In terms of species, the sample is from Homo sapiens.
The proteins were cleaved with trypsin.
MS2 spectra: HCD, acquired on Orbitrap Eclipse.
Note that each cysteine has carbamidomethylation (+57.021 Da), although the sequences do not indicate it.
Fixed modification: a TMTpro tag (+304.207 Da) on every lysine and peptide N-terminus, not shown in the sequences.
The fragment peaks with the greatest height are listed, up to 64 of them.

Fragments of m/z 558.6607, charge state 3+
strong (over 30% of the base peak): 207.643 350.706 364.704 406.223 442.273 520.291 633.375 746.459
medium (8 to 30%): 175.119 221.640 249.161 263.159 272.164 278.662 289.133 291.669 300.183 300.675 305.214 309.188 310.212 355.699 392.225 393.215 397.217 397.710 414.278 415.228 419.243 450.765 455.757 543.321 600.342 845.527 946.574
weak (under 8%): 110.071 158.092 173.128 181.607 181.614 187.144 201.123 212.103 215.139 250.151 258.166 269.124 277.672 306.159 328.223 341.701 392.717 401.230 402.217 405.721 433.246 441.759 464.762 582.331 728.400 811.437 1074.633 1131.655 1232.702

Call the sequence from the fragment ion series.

For the precursor at m/z 558.6607 in charge state 3+, the neutral mass is 1672.960 Da.

y series, C-terminal end first, starting from the mass of water plus a proton (19.018):
y1 175.119: +156.101 = R
y2 306.159: +131.040 = M
y3 419.243: +113.084 = L/I
y4 520.291: +101.048 = T
y5 633.375: +113.084 = L/I
y6 746.459: +113.084 = L/I
y7 845.527: +99.068 = V
y8 946.574: +101.047 = T
y9 1074.633: +128.059 = Q
y10 1131.655: +57.022 = G
y11 1232.702: +101.047 = T
The gap from the last y ion to the whole peptide (MH+) is 441.27, which corresponds to H with the terminal +304.21

Starting from a proton (1.007), the b series reads from the N-terminus:
b1 442.273: +441.266 = H with the terminal +304.21
b2 543.321: +101.048 = T
b3 600.342: +57.021 = G
b4 728.400: +128.058 = Q

The peptide that matches is HTGQTVLLTLMR, with a calculated mass of 1672.962 Da. Note that the steps do not separate L from I.

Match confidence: 99%
Ions assigned: b_5-H2O 2+ = 406.223, y_6 = 746.459, y_5 = 633.375, b_4 2+ = 364.704, b_1 = 442.273, y_4 = 520.291, y_8 = 946.574, y_7 = 845.527, b_5 2+ = 415.228, b_1 2+ = 221.640, y_1 = 175.119, b_3 = 600.342, b_3-H2O 2+ = 291.669, b_3 2+ = 300.675, y_2-NH3 = 289.133, a_1 = 414.278, b_2 2+ = 272.164, b_2-H2O 2+ = 263.159, b_6-H2O 2+ = 455.757, b_4-H2O 2+ = 355.699, int LLT-H2O = 310.212, b_2 = 543.321, y_3 = 419.243, whole tag = 305.214, int TV-CO = 173.128, b_4 = 728.400, int LLT = 328.223, y_2 = 306.159, y_10 = 1131.655, y_9 = 1074.633, int LT = 215.139, b_6 2+ = 464.762, immonium H = 110.071, y_3-H2O = 401.230, int LT-CO = 187.144, y_1-NH3 = 158.092, y_3-NH3 = 402.217, y_11 = 1232.702, b_5-H2O = 811.437, b_3-H2O = 582.331, int TV = 201.123